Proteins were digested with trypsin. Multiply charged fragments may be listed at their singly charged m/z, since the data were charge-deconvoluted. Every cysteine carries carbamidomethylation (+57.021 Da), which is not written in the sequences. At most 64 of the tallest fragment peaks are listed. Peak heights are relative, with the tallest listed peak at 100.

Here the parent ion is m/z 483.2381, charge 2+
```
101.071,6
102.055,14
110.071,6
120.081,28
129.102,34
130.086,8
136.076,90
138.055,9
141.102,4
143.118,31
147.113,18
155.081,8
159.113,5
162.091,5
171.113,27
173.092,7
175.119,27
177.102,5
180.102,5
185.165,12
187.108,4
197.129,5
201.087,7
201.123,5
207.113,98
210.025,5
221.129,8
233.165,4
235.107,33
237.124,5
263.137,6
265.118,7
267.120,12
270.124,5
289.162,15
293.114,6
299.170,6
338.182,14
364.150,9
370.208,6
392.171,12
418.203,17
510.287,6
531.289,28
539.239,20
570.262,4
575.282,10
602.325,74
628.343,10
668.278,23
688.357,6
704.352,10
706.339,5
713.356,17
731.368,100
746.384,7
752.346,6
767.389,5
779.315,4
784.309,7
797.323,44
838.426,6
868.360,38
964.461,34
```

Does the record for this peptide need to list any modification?
None to report.

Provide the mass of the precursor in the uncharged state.
964.462 Da, where the mass equals 2 times (m/z − 1.00728).

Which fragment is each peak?
175.119 (y1 +R), 289.162 (y2 +N), 418.203 (y3 +E), 531.289 (y4 +L), 602.325 (y5 +A), 731.368 (y6 +E), 235.107 (b2 +AY), 364.150 (b3 +E), 713.356 (y6-H2O), 207.113 (a2), 173.092 (int(EA-CO)), 201.087 (int(EA)), 265.118 (int(YE-CO)), 293.114 (int(YE)), 102.055 (imm. E), 136.076 (imm. Y)

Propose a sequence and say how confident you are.
AYEALENR [confident]